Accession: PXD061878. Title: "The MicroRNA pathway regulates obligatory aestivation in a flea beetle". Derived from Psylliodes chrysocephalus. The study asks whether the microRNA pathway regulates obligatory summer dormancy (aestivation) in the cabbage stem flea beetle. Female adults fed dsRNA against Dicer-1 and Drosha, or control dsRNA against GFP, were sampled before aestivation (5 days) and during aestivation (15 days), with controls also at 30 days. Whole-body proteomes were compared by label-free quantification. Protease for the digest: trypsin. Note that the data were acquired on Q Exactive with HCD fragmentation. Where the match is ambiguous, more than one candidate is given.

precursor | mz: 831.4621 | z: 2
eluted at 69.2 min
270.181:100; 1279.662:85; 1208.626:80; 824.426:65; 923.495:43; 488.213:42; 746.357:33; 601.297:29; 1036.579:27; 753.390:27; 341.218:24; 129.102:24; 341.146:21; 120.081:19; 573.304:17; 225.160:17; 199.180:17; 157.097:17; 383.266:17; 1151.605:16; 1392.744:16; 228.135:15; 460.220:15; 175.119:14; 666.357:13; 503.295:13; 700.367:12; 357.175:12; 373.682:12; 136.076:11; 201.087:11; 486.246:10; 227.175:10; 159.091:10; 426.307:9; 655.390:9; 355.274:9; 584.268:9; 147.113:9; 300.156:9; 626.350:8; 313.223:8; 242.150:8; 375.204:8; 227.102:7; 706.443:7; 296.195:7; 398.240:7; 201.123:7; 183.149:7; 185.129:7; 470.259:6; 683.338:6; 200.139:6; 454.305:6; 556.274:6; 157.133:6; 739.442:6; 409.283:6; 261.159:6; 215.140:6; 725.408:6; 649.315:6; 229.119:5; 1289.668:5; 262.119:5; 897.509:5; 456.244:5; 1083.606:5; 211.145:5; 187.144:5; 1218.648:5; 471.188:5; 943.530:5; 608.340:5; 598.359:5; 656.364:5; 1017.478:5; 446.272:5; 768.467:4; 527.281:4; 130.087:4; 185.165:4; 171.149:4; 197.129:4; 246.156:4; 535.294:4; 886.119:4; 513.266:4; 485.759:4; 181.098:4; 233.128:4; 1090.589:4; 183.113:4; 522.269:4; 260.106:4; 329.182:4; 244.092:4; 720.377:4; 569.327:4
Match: GVLIAGDLVASYGSLAR (prob. 0.99)
PTMs: none | Chemical formula: C74H124N20O23 | Precursor error: -3.1 ppm | Cleavages seen: 14 of 16 | Source protein: Proteasome subunit beta (PSYICH_LOCUS11478, A0A9P0GIV4) | Residues: 57-73 | Organism: Psylliodes chrysocephalus | Measured neutral mass: 1660.910 Da | Order taken from the database: G1-V2, S14-L15
Ion assignments:
a(2) 129.102
imm Y 136.076
b(2) 157.097
int IA-CO 157.133
y(1) 175.119
int SL-H2O 183.113
int IA 185.129
int LI-CO 199.180
int SL 201.123
int LI 227.175
int DL 229.119
int IAG 242.150
int AGD 244.092
y(2) 246.156
b(3) 270.181
int GSLA 329.182
int IAGD 357.175
b(4) 383.266
a(5) 426.307
y(4) 446.272
b(5) 454.305
y(5) 503.295
a(7) 598.359
b(7)-H2O 608.340
b(7) 626.350
y(6) 666.357
b(8) 739.442
y(7) 753.390
y(8) 824.426
y(9) 923.495
y(10) 1036.579
y(11) 1151.605
y(12) 1208.626
y(13) 1279.662
y(14) 1392.744